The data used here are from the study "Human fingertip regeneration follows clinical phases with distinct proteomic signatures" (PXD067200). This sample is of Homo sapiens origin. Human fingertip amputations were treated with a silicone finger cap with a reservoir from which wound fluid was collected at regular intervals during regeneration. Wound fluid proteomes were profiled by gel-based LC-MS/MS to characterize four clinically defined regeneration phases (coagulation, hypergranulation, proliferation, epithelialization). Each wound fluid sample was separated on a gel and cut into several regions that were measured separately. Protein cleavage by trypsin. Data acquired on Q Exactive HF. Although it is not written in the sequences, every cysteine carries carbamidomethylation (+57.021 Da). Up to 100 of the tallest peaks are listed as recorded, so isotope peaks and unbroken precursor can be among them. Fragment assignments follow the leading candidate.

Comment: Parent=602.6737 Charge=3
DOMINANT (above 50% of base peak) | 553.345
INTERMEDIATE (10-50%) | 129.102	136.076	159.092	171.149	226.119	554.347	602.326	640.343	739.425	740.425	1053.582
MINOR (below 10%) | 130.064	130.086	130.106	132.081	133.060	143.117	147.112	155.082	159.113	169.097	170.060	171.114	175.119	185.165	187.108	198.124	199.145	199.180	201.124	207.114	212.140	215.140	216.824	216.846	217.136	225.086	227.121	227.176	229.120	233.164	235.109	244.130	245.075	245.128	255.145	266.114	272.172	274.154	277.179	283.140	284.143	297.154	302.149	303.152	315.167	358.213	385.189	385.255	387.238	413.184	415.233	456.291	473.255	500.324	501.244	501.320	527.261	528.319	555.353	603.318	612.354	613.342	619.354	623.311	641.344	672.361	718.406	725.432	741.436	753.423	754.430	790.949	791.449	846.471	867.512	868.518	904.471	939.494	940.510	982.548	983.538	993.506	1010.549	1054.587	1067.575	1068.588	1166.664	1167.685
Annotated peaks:
175.12 y1 +R
272.17 y2 +P
385.26 y3 +L
456.29 y4 +A
553.35 y5 +P
277.18 y5^2
739.43 y6 +W
867.51 y7 +K
982.55 y8 +D
1053.58 y9 +A
1166.66 y10 +I
790.95 y14^2
226.12 b2 +PQ
283.14 b3 +G
527.26 b5 +PF
640.34 b6 +L
753.42 b7 +I
939.49 b9 +AD
846.47 y15-NH3^2
266.11 b3-NH3
623.31 b6-NH3
198.12 a2
255.15 a3
612.35 a6
725.43 a7
155.08 int(GP)
169.10 int(PA)
199.18 int(LI-CO)
217.14 int(PF-CO)
227.18 int(LI)
244.13 int(DK)
245.13 int(PF)
302.15 int(GPF)
315.17 int(ADK)
358.21 int(PFL)
415.23 int(GPFL)
501.24 int(ADKW)
159.09 Imm-W
227.12 b2 M+1
284.14 b3 M+1
303.15 int(GPF) M+1
554.35 y5 M+1
555.35 y5 M+2
641.34 b6 M+1
740.43 y6 M+1
754.43 b7 M+1
791.45 y14^2 M+1
868.52 y7 M+1
1054.59 y9 M+1
Proposed peptide: PQGPFLIADKWPALPR
How sure: near certain, 99%
PTMs: none
Molecular formula: C87H132N22O20
Theoretical neutral mass: 1804.9988 Da
Matched intensity: 64%
Backbone bonds with an ion: 13 of 15
From protein: Matrix metalloproteinase-9 (MMP9, P14780)
Position in protein: 550-565
Taxon: Homo sapiens
Measured neutral mass: 1804.999 Da